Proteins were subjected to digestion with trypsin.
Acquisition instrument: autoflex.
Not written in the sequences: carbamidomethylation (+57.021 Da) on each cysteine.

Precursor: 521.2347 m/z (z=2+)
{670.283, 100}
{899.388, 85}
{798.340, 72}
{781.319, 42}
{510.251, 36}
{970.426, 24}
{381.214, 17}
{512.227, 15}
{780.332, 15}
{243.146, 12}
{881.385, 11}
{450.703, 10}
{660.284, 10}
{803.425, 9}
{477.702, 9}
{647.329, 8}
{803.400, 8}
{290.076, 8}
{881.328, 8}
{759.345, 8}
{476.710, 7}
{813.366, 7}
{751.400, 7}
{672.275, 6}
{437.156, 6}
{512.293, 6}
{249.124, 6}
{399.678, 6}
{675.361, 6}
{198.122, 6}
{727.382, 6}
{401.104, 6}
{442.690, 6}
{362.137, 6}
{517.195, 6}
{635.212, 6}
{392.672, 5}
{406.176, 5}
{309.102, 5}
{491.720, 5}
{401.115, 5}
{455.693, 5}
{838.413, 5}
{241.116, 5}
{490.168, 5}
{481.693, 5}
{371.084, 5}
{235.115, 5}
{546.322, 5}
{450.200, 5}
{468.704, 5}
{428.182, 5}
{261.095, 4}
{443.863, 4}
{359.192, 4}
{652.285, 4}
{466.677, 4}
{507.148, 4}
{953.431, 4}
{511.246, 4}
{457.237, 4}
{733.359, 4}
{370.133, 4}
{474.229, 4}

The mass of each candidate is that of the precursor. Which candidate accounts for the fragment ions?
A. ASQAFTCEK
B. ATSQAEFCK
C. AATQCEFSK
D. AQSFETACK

C
The b and y ions that match come to 1 for A, 1 for B, 8 for C and 1 for D.

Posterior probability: 99%
Fragment annotation:
y3: 381.214
y4: 510.251
y5: 670.283
y6: 798.340
y6^2: 399.678
y7: 899.388
y7^2: 450.200
y8: 970.426
y5-18: 652.285
y6-18: 780.332
y6-17: 781.319
y7-18: 881.385
y8-18^2: 476.710
parent-18^2: 512.227